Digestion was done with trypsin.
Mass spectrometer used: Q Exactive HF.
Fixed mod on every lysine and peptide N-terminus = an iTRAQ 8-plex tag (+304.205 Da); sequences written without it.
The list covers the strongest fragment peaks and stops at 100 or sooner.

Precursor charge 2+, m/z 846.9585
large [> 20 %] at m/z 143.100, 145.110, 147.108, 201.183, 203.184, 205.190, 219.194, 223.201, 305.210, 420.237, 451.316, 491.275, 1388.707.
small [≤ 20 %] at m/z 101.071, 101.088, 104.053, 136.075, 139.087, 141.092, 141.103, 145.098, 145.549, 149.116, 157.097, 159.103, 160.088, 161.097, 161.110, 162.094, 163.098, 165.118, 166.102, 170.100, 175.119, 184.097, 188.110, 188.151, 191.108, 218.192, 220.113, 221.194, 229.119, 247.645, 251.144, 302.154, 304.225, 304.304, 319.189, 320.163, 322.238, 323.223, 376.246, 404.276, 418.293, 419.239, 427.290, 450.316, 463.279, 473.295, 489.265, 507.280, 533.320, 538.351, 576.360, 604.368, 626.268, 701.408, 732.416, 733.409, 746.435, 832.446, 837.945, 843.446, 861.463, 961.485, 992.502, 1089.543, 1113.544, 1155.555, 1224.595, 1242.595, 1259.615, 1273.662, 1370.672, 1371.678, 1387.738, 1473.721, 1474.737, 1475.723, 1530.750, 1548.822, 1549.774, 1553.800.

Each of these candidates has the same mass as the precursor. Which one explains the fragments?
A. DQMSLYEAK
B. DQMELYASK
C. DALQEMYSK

Choose C, DALQEMYSK. Matched fragment ions of the b and y series: 4 for A, 6 for B and 15 for C.

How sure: 99%
Peaks accounted for: {"101.071": "Q immonium", "104.053": "M immonium", "136.075": "Y immonium", "305.210": "whole tag", "420.237": "b1", "451.316": "y1", "463.279": "a2", "491.275": "b2", "538.351": "y2", "576.360": "a3", "604.368": "b3", "701.408": "y3", "732.416": "b4", "832.446": "y4", "837.945": "p-H2O^2", "843.446": "b5-H2O", "861.463": "b5", "961.485": "y5", "992.502": "b6", "1089.543": "y6", "1155.555": "b7", "1224.595": "b8-H2O", "1242.595": "b8", "1273.662": "y8"}